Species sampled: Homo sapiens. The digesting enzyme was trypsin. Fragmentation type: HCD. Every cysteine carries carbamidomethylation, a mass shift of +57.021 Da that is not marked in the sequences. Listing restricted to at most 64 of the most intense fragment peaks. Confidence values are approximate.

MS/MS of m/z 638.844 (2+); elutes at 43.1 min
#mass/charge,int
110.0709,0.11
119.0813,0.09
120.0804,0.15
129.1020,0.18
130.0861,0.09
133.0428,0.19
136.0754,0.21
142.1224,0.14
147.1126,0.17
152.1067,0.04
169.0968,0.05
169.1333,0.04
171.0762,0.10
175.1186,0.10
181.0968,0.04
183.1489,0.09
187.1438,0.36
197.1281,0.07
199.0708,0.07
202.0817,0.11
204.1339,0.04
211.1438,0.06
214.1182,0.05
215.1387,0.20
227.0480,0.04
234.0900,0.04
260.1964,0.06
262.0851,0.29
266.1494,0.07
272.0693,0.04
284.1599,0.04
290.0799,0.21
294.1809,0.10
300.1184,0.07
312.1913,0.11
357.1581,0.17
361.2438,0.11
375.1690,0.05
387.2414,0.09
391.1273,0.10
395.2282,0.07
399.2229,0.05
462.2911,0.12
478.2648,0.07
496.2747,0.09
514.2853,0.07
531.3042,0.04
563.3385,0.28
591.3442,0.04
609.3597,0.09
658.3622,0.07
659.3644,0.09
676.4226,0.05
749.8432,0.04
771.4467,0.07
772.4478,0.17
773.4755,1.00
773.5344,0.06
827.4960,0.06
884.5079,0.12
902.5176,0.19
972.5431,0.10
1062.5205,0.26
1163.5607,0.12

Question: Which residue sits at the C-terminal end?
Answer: Lysine [K].

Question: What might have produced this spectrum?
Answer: ITCEPITTTLK
Estimated confidence: 0.99

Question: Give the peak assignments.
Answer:
129.10: y1-H2O
130.09: y1-NH3
133.04: Imm-C(cam)
147.11: y1
183.15: internal-PI-CO
187.14: a2
197.13: b2-H2O
211.14: internal-PI
215.14: b2
234.09: internal-TC-CO
260.20: y2
262.09: internal-TC
272.07: internal-CE-H2O
290.08: internal-CE
294.18: internal-PIT-H2O
312.19: internal-PIT
357.16: b3-H2O
361.24: y3
375.17: b3
387.24: y7^2
391.13: internal-TCE
462.29: y4
514.29: internal-PITTT
563.34: y5
676.42: y6
773.48: y7
884.51: y8-H2O
902.52: y8

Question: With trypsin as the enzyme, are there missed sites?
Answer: Zero missed sites.

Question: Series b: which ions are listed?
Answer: b2 and b3.